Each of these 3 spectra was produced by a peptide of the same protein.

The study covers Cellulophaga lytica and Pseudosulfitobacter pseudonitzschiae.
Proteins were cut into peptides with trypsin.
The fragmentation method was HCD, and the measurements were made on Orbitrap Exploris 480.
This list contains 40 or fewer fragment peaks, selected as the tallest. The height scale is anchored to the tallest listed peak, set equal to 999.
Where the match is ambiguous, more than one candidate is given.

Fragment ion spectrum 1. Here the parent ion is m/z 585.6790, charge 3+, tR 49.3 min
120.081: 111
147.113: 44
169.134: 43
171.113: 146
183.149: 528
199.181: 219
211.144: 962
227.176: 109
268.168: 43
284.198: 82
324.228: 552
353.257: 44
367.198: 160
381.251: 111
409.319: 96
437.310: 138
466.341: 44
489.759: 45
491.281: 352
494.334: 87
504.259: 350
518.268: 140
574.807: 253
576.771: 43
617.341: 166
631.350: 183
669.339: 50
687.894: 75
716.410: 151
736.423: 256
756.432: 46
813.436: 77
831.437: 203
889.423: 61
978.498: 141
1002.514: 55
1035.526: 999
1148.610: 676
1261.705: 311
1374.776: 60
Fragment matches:
Imm-F	120.081
y1	147.113
b2	171.113
internal IP-CO	183.149
internal LI-CO	199.181
internal IP	211.144
internal LI	227.176
internal GIP	268.168
b3	284.198
internal IPL	324.228
a4	353.257
y3	367.198
b4	381.251
internal IPLI	437.310
a5	466.341
y8 2+	489.759
y13 3+	491.281
b5	494.334
y4	504.259
y9 2+	518.268
y10 2+	574.807
y5	617.341
y11 2+	631.350
y12 2+	687.894
y6	716.410
y13 2+	736.423
y7	831.437
y8	978.498
y9	1035.526
y10	1148.610
y11	1261.705
y12	1374.776
Best candidate: LGIPLIIGFDVIHGYK (confident, 99%)

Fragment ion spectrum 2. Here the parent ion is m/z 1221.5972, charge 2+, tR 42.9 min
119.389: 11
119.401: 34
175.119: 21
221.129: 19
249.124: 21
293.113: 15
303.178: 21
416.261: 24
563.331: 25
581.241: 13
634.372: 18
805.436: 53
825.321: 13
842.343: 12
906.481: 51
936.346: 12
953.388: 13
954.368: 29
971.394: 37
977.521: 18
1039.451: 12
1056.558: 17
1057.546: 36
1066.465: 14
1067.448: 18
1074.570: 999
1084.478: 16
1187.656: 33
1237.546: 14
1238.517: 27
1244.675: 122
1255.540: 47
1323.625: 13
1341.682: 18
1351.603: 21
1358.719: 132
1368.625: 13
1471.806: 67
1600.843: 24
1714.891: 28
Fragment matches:
y1	175.119
a2	221.129
b2	249.124
y2	303.178
y3	416.261
y4	563.331
b5	581.241
y5	634.372
y7	805.436
b7-NH3	825.321
b7	842.343
y8	906.481
b8-H2O	953.388
b8-NH3	954.368
b8	971.394
y9	977.521
y10-H2O	1056.558
y10-NH3	1057.546
b9-H2O	1066.465
b9-NH3	1067.448
y10	1074.570
b9	1084.478
y11	1187.656
b11-NH3	1238.517
y12	1244.675
b11	1255.540
y13-NH3	1341.682
b12-NH3	1351.603
y13	1358.719
b12	1368.625
y14	1471.806
y15	1600.843
y16	1714.891
Best candidate: TFMNSFNELNGIPATGNAFLQR (confident, 99%)

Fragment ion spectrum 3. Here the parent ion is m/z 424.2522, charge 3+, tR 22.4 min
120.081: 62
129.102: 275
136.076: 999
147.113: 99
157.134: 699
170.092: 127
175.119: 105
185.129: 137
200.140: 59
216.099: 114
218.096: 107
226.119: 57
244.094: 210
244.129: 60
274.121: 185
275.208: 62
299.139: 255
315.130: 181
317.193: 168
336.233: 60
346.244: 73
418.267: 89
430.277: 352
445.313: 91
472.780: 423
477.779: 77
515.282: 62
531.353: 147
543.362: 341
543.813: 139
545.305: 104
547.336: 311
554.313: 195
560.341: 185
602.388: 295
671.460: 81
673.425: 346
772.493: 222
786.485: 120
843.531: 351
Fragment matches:
y1-H2O	129.102
y1	147.113
a2	157.134
b2	185.129
y2	275.208
internal NEA	315.130
y3	346.244
y4	445.313
y10 2+	543.813
y5	560.341
y6	673.425
y7	772.493
y8	843.531
Best candidate: AINEAVLDVAKK (confident, 99%)

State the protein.
Periplasmic beta-glucosidase (Celly_3249, F0RF50, Cellulophaga lytica).

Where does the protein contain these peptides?
LGIPLIIGFDVIHGYK (110-125), TFMNSFNELNGIPATGNAFLQR (258-279), AINEAVLDVAKK (387-398).

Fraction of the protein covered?
The protein has 758 residues and they cover 50 of them (7%).